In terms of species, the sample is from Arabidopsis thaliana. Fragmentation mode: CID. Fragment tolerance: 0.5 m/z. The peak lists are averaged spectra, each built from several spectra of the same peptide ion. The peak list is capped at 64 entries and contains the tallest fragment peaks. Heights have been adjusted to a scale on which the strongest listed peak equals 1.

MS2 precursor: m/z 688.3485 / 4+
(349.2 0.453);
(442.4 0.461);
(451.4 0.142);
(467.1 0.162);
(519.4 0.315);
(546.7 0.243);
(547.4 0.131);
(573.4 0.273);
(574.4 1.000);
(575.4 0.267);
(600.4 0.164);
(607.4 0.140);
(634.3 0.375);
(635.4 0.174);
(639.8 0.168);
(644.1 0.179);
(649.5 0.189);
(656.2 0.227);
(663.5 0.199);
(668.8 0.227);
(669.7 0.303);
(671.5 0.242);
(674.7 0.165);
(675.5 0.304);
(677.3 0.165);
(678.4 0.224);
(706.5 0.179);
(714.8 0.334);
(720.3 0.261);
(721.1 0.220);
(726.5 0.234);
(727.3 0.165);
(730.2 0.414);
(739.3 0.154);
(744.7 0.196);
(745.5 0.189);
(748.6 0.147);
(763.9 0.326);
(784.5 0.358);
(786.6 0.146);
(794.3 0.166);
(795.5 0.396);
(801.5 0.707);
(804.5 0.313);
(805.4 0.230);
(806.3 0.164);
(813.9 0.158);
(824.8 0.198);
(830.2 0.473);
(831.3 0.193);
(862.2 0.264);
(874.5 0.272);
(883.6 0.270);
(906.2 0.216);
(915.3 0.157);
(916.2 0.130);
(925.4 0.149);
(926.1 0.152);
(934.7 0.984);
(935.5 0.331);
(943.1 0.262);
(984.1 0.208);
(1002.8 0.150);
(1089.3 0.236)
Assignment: (itraq8)-GLVPLVGSNN(deam)ESWC(cam)QGLDGLSSR
Conf.: tentative, 55%
Other possibilities: (itraq8)-GLVPLVGSN(deam)NESWC(cam)QGLDGLSSR (doubtful, 35%); (itraq8)-GLVPLVGSNNESWC(cam)Q(deam)GLDGLSSR (doubtful, 10%)
From protein: Fructose-bisphosphate aldolase 2, chloroplastic (FBA2, Q944G9); Residues: 150-172; Organism: Arabidopsis thaliana
Labelled peaks, taking the likeliest candidate:
ion	m/z
y3	349.2
y5	519.4
b3	574.4
b3 13C	575.4
y6	634.3
y6 13C	635.4
y11^2	639.8
b4	671.5
b5	784.5
y8	804.5
b13^2	830.2
b6	883.6
y16^2	906.2
y17^2	934.7
y18^2	984.1
b16^2	1002.8
y20^2	1089.3